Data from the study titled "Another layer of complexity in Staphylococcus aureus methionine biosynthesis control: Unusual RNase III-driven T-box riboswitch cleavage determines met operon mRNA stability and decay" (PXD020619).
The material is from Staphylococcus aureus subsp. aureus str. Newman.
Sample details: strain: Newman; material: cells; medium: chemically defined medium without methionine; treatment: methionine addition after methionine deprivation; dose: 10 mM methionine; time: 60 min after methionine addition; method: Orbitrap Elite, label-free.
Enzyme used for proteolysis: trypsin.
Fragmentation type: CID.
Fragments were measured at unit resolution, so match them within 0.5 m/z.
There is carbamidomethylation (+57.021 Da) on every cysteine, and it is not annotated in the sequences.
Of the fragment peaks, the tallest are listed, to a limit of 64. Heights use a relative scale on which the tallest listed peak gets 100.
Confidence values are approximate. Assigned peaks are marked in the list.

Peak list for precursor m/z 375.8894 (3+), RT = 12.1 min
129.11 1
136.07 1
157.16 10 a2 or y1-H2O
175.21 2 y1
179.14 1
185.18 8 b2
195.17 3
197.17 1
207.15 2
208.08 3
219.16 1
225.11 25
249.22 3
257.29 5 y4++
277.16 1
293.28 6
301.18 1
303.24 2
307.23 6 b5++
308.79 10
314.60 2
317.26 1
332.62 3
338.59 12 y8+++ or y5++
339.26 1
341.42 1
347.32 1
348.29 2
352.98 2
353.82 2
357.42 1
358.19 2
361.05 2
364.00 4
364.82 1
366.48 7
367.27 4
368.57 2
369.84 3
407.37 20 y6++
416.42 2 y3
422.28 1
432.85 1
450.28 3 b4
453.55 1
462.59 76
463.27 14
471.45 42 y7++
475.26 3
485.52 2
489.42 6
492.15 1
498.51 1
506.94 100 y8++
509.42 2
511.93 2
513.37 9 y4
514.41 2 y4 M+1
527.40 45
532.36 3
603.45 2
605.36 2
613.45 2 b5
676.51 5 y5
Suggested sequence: LAQHYPLKR (prob. 0.99)
Monoisotopic mass: 1124.6455 Da; Explained intensity: 46%; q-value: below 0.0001; Protein match: Serine aminopeptidase S33 domain-containing protein (NWMN_0422, A0A0H3K6C1); Position in protein: 103-111; Protein's organism: Staphylococcus aureus